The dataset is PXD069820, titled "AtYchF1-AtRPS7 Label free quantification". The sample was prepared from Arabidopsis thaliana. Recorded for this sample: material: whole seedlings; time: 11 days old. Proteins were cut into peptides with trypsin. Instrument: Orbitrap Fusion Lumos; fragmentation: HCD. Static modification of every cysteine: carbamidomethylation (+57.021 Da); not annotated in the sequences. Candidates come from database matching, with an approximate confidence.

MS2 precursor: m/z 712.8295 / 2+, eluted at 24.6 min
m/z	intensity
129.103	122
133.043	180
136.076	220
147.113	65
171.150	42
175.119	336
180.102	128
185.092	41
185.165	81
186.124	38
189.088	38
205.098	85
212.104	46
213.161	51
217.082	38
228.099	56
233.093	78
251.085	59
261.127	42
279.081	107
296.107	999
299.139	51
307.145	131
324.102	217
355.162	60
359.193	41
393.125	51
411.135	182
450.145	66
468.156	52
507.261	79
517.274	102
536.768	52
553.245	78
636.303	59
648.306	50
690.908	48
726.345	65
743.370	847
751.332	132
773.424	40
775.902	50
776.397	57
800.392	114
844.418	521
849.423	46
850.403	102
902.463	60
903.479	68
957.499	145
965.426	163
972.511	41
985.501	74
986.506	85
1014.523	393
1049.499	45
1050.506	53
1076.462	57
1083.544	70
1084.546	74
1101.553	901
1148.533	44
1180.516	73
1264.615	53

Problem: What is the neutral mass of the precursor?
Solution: 1423.644 Da, from (m/z − 1.00728) × 2.

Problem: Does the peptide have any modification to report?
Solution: No, none.

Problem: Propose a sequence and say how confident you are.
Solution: CYSGLTPEQVDR
Assignment confidence: almost certain, 99%

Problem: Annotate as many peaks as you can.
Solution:
a(1) 133.043
Y immonium 136.076
y(1) 175.119
a(2) 296.107
b(2) 324.102
PEQ internal 355.162
SGLT internal 359.193
b(3)-H2O 393.125
b(3) 411.135
b(4)-H2O 450.145
b(4) 468.156
y(4) 517.274
y(6)-NH3 726.345
y(6) 743.370
y(7) 844.418
y(8) 957.499
y(9) 1014.523
y(10)-H2O 1083.544
y(10)-H2O isotope 1084.546
y(10) 1101.553
y(11) 1264.615

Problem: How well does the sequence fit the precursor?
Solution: Compared with the calculated m/z (712.8274), the error amounts to +3.0 ppm.

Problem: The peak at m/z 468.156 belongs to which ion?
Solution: The signal at m/z 468.156 corresponds to b(4), namely the first 4 residues (CYSG), charge 1+.

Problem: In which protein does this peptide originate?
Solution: Aspartate aminotransferase, mitochondrial (ASP1, P46643), residues 380 to 391; number of other genes with the same peptide: 3.